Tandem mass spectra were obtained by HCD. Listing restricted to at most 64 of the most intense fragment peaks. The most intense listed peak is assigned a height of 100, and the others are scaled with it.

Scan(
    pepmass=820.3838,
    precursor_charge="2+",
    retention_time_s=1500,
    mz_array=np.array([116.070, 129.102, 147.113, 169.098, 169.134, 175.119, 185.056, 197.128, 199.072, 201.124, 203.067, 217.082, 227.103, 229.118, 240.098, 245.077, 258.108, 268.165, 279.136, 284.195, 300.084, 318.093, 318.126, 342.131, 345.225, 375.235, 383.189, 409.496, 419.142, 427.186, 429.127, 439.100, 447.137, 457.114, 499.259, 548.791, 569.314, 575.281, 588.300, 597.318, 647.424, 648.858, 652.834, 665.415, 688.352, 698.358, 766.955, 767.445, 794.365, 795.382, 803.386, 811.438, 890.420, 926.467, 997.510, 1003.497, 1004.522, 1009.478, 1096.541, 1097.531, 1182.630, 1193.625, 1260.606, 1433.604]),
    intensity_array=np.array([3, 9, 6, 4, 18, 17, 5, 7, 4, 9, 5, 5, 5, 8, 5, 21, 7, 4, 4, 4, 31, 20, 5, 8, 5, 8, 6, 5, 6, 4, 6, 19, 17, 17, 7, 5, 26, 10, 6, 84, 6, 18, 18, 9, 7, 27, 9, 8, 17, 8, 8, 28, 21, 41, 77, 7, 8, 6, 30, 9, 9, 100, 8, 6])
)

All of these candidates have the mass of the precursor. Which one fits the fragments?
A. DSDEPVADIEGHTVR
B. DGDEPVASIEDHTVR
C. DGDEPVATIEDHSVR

Best fit: A

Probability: 99%
Assigned peaks: int PV-CO 169.134, y1 175.119, b2-H2O 185.056, int PV 197.128, int TV 201.124, b2 203.067, int DE-CO 217.082, int EP 227.103, int DI 229.118, int DE 245.077, int PVA 268.165, b3-H2O 300.084, b3 318.093, int DEP 342.131, y3 375.235, a4 419.142, b4-H2O 429.127, b4 447.137, y9^2+ 499.259, y10^2+ 548.791, y5 569.314, y11^2+ 597.318, y12-H2O^2+ 652.834, y6 698.358, y7 811.438, y8 926.467, y9 997.510, y11 1193.625